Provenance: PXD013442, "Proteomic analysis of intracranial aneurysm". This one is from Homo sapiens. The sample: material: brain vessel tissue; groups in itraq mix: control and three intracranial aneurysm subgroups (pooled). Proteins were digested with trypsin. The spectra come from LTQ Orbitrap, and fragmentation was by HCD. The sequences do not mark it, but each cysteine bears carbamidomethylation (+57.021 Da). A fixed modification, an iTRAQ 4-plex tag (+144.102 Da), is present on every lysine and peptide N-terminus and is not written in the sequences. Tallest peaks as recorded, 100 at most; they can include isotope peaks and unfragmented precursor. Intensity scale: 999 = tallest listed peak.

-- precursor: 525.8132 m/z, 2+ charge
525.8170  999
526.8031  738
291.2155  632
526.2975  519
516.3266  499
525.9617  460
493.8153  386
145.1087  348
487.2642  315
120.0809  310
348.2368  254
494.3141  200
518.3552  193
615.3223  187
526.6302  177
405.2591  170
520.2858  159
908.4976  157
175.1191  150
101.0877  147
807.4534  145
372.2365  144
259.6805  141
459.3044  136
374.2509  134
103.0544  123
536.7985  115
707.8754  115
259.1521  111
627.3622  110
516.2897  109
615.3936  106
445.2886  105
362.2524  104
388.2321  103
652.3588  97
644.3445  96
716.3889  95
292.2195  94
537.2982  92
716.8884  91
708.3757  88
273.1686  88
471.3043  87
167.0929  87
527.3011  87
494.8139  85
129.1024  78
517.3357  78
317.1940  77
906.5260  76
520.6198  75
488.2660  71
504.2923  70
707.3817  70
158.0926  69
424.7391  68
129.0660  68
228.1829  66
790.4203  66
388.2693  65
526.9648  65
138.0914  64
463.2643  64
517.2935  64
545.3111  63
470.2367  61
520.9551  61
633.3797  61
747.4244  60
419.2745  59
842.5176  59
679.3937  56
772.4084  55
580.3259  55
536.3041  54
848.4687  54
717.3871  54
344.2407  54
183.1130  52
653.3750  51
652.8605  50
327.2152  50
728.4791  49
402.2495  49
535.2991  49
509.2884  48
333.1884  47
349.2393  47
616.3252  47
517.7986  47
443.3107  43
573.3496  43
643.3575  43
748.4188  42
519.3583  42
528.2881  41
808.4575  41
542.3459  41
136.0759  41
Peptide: NIVAAM(ox)K
Probability correct: 0.75
Competing matches: nothing close
Peak assignments:
145.1087: tag ion
259.1521: b1+
291.2155: y1+
292.2195: y1+ M+1
344.2407: a2+
372.2365: b2+
374.2509: y2-CH4SO+
388.2321: y6-NH3++
443.3107: a3+
445.2886: y3-CH4SO+
471.3043: b3+
493.8153: p-CH4SO++
494.3141: p-CH4SO++ M+1
494.8139: p-CH4SO++ M+2
509.2884: y3+
516.3266: y4-CH4SO+
525.8170: p++
542.3459: b4+
580.3259: y4+
615.3936: y5-CH4SO+
679.3937: y5+
728.4791: y6-CH4SO+